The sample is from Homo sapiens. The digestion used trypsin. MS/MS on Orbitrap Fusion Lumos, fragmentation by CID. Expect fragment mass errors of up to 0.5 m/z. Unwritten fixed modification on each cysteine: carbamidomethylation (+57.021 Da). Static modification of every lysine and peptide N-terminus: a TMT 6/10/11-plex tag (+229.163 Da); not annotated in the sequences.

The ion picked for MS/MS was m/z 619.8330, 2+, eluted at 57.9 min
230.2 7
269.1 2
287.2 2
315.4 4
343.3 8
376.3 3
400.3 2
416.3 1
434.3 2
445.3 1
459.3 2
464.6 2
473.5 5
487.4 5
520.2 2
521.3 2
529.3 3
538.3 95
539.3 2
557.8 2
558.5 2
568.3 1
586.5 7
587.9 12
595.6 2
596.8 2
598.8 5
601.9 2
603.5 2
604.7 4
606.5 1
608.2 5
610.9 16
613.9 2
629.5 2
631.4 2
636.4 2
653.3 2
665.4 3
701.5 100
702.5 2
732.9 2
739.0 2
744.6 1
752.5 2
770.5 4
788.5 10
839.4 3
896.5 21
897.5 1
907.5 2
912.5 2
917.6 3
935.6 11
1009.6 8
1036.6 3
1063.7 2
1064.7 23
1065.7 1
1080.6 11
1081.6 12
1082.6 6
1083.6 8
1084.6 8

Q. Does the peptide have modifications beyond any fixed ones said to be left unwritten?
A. Nope.

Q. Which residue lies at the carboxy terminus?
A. R = arginine.

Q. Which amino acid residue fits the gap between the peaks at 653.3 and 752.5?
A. It works out to 99.2, which fits valine (V) (residue mass 99.1).

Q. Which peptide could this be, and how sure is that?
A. LGSVDSFER
Estimated confidence: firm, 99%
Close rivals: none close

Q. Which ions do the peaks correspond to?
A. 701.5 [b5]; 538.3 [y4]; 1064.7 [b8]; 896.5 [y8]; 610.9 [prec-H2O++]; 935.6 [b7]; 788.5 [b6]; 343.3 [b1]; 586.5 [b4]; 487.4 [b3]; 315.4 [a1]; 770.5 [b6-H2O]; 839.4 [y7]; 917.6 [b7-H2O]; 1036.6 [a8]; 653.3 [y5]; 752.5 [y6]; 400.3 [b2]; 539.3 [y4 isotope]; 702.5 [b5 isotope]; 897.5 [y8 isotope]; 1065.7 [b8 isotope]